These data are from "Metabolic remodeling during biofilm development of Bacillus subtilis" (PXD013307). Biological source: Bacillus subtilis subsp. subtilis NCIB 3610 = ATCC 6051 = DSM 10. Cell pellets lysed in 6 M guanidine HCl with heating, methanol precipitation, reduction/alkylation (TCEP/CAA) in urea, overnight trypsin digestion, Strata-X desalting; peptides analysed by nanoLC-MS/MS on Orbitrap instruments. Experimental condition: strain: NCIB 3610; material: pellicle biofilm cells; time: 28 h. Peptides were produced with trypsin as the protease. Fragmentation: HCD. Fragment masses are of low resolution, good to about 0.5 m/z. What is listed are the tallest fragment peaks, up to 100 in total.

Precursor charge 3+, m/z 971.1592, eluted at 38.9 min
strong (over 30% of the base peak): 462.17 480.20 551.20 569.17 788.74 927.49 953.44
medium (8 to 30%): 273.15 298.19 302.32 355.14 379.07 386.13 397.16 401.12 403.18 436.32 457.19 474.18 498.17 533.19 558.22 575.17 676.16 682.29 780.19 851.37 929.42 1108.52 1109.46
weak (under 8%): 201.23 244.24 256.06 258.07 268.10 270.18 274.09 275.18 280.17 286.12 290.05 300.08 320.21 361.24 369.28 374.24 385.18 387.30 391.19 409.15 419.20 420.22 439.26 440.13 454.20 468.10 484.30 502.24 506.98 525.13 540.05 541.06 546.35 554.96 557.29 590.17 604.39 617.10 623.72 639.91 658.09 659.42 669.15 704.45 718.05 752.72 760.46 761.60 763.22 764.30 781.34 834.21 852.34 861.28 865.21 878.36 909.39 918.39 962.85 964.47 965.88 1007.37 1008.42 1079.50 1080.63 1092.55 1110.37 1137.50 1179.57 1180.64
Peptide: ATFVK[Butyryl]YALDGAEPAEGITEDSSNTVKK, very likely
Modified residues: butyrylation on K5
Elemental formula: C128H203N31O46
Precursor error: +2.0 ppm
Explained intensity: 29%
Cleavages seen: 13 of 26
Taxon: Bacillus subtilis
Neutral mass: 2910.456 Da
Annotation: y2 275.18, y3 374.24, b4-18 401.12, b4 419.20, y4-18 457.19, y16^3+ or b10^2+ 569.17, b5 617.10, y6 676.16, b6 780.19, b6 iso1 781.34, y15^2+ 788.74, b7 851.37, b7 iso1 852.34, y8 878.36, b18^2+ 953.44, b8 964.47, y9 1007.37, y9 iso1 1008.42, b9 1079.50, y10 1108.52, y10 iso1 1109.46